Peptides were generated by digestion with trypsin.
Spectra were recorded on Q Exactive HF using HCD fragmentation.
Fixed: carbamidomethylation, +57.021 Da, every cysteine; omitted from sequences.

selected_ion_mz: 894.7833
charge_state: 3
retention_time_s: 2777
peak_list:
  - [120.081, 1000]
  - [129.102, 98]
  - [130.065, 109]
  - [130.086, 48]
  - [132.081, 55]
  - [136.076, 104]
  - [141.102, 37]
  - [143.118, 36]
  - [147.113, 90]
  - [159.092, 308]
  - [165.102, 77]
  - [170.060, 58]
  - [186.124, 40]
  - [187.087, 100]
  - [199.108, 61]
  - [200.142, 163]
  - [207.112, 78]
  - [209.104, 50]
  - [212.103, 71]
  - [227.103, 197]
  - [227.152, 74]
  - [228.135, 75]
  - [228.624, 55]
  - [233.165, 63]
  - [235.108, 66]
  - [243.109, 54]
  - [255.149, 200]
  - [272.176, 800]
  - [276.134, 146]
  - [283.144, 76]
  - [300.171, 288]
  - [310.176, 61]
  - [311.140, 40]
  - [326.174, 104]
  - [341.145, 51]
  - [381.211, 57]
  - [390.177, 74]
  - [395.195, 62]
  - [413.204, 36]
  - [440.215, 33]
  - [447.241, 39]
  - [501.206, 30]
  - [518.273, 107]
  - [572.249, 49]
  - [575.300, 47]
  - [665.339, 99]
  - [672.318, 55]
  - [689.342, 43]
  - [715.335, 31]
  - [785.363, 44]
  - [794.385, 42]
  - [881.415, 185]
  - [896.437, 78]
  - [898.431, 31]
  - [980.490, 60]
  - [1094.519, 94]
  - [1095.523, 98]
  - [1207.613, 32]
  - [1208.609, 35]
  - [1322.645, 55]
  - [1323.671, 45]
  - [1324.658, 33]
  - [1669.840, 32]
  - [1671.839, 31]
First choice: WIFQNPEVSFLNINVSEFHAYK (prob. 99%)
Modifications: none | Error: +0.1 ppm | Matched intensity: 75% | Bonds covered: 14 of 21 | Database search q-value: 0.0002 | Observed mass: 2681.328 Da | Residues whose order the peaks leave open: W1-I2, P6-N12
Labelled peaks:
immonium F	120.081
y1-18	129.102
y1-17	130.086
immonium Y	136.076
y1	147.113
immonium W	159.092
PE-28 internal	199.108
SF-28 internal	207.112
HA internal	209.104
NP internal	212.103
PE internal	227.103
LN internal	228.135
SF internal	235.108
QN internal	243.109
a2	272.176
FQ internal	276.134
b2	300.171
y2	310.176
PEV internal	326.174
NPE internal	341.145
y3	381.211
FQN internal	390.177
PEVS internal	413.204
NPEV internal	440.215
b3	447.241
SEFH internal	501.206
y4	518.273
b4	575.300
y5	665.339
b5-17	672.318
b5	689.342
y6	794.385
y7	881.415
y8	980.490
y9	1094.519
y9 iso1	1095.523
y10	1207.613
y10 iso1	1208.609